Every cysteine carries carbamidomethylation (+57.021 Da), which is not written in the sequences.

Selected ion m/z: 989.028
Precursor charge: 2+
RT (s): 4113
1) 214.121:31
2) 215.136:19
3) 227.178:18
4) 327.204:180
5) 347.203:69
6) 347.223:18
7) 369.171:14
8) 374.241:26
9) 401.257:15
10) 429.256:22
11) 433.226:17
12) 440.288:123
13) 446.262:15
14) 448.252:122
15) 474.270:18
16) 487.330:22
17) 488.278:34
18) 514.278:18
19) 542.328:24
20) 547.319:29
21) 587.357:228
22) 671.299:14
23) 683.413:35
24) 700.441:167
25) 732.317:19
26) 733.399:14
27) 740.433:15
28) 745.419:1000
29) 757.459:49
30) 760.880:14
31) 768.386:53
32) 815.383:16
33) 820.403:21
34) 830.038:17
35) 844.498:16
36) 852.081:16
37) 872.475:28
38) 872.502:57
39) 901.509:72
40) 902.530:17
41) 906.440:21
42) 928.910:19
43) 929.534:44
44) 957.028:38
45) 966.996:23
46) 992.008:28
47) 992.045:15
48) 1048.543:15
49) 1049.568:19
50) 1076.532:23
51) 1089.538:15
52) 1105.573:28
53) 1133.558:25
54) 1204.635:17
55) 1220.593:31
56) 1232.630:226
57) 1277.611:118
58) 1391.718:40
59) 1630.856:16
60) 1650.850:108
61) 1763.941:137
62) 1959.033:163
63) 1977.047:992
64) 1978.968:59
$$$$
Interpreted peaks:
| m/z | ion |
|---|---|
| 347.203 | y3 |
| 448.252 | y4 |
| 547.319 | y5 |
| 745.419 | y7 |
| 844.498 | y8 |
| 901.509 | y9 |
| 1048.543 | y10 |
| 1105.573 | y11 |
| 1220.593 | y12 |
| 1277.611 | y13 |
| 1650.850 | y16 |
| 1763.941 | y17 |
| 214.121 | b2 |
| 327.204 | b3 |
| 440.288 | b4 |
| 587.357 | b5 |
| 700.441 | b6 |
| 757.459 | b7 |
| 872.475 | b8 |
| 1076.532 | b10 |
| 1133.558 | b11 |
| 1232.630 | b12 |
| 1630.856 | b16 |
| 760.880 | y15-NH3²⁺ |
| 683.413 | b6-NH3 |
| 740.433 | b7-NH3 |
| 1204.635 | a12 |
| 957.028 | prec-CH4SO²⁺ |
| 1977.047 | prec |
| 374.241 | ILF internal |
| 487.330 | ILFL internal |
Top hit: NVILFLGDGM[+15.9949]GVPTVTATR, 0.99
Mods: oxidation on M10 | Calculated mass: 1976.0401 Da | Explained intensity: 81% | Bonds covered: 14 of 18 | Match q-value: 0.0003 | Residues whose order the peaks leave open: N1-V2, P13-T14, A17-R19

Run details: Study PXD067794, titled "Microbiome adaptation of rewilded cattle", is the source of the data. Species of origin: Bos taurus. The sample: material: feces; setting: rewilded free-ranging herd, forest and coastal foraging; extract: microbial cell protein, in-gel tryptic digest. Proteolytic enzyme: trypsin. Spectra were acquired on timsTOF Pro.